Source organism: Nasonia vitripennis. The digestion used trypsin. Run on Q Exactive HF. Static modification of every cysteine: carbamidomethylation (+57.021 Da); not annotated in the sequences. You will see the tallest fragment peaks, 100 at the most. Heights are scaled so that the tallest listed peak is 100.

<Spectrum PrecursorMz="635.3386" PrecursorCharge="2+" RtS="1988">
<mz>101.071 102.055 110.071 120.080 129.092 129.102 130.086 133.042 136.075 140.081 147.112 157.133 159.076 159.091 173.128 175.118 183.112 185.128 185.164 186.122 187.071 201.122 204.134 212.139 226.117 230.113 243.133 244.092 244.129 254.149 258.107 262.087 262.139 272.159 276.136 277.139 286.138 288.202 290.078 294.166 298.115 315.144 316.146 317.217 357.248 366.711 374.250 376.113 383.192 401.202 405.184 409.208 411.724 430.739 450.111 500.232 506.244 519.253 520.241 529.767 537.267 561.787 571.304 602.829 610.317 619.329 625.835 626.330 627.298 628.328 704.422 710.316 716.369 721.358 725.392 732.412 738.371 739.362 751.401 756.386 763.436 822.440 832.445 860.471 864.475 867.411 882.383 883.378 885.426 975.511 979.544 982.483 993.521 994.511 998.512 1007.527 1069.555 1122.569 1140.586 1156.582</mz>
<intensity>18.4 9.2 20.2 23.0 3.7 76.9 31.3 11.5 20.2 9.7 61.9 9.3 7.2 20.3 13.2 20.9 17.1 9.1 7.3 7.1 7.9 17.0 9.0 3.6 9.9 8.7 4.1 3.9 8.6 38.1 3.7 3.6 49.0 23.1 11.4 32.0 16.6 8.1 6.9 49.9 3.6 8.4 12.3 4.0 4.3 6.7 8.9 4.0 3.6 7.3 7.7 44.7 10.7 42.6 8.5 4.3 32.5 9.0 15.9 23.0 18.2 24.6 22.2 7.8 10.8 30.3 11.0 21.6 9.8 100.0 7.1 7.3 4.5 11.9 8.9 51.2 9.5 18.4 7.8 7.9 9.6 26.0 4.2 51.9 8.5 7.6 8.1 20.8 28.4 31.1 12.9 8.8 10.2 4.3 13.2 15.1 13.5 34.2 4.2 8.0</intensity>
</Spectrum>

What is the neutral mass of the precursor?
Neutral mass: 1268.663 Da; formula: (m/z − 1.00728) × 2.

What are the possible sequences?
ISALEQPPEGTK - 99%

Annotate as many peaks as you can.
[(101.071, "imm Q"), (102.055, "imm E"), (129.102, "y1-18"), (130.086, "y1-17"), (147.112, "y1"), (173.128, "a2"), (183.112, "b2-18"), (201.122, "b2"), (254.149, "b3-18"), (272.159, "b3"), (401.202, "int SALE"), (610.317, "y6-18"), (626.330, "parent-18^2+"), (628.328, "y6"), (738.371, "y7-18"), (739.362, "y7-17"), (756.386, "y7"), (867.411, "y8-18"), (885.426, "y8"), (998.512, "y9"), (1069.555, "y10"), (1156.582, "y11")]
Probable second peptide in the scan: HRPDLIQFDK [z=2] - y2 262.139, b2 294.166, y3 409.208, b4 506.244, y4 537.267, b5 619.329, b6 732.412, y6 763.436, b7 860.471, y8 975.511, b9 1122.569